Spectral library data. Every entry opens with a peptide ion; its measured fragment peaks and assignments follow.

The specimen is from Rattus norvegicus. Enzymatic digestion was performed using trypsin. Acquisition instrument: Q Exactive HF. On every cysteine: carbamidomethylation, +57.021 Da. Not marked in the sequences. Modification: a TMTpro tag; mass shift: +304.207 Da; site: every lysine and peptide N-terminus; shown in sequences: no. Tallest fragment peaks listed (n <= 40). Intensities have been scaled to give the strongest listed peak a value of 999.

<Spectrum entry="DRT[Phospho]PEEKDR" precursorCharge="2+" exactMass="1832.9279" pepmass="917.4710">
<mz>175.119 230.170 420.241 576.341 658.865 659.378 722.446 850.967 851.463 1077.585 1160.622 1406.717 1414.716 1423.736 1431.748 1534.801 1537.806 1544.795 1561.838 1563.820 1579.843 1579.856 1588.814 1605.818 1609.835 1657.914 1675.921 1693.934 1707.962 1717.943 1719.934 1735.955 1753.966 1816.923 1833.931</mz>
<rel>65 10 12 11 15 124 17 10 16 132 17 13 19 12 11 10 22 16 86 25 68 74 21 18 11 10 66 161 39 124 156 999 268 23 110</rel>
<ion>"y1+" "" "b1+" "b2+" "y8-H3PO4++" "b3-H3PO4+" "y3+" "" "" "y6+" "y7-H3PO4+" "" "" "" "" "" "" "b7+" "b8-H3PO4+" "" "" "" "" "" "" "" "" "" "" "" "" "" "" "" "p+"</ion>
</Spectrum>
Assignment confidence: secure, 99%

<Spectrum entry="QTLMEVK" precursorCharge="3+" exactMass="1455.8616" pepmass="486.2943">
<mz>115.087 183.113 211.087 230.170 233.095 236.148 256.108 258.658 261.090 284.103 305.214 325.166 348.256 350.708 375.249 376.251 377.222 388.251 433.272 451.320 468.188 490.297 490.331 506.326 516.310 527.187 534.320 550.388 571.351 619.410 629.394 647.404 661.420 679.430 714.373 728.405 778.445 810.473 843.431 907.486</mz>
<rel>43 69 261 76 35 29 36 41 66 68 119 47 164 111 31 999 35 168 160 453 89 29 171 37 130 29 456 238 65 75 55 376 33 136 208 100 113 65 144 89</rel>
<ion>"" "" "" "" "int. ME-CO" "" "" "" "int. ME" "" "cleaved tag" "" "" "" "" "" "" "" "b1+" "y1+" "" "" "" "a2+" "b2-H2O+" "" "b2+" "y2+" "" "a3+" "b3-H2O+" "b3+" "y3-H2O+" "y3+" "" "" "b4+" "y4+" "" "b5+"</ion>
</Spectrum>
Assignment confidence: secure, 99%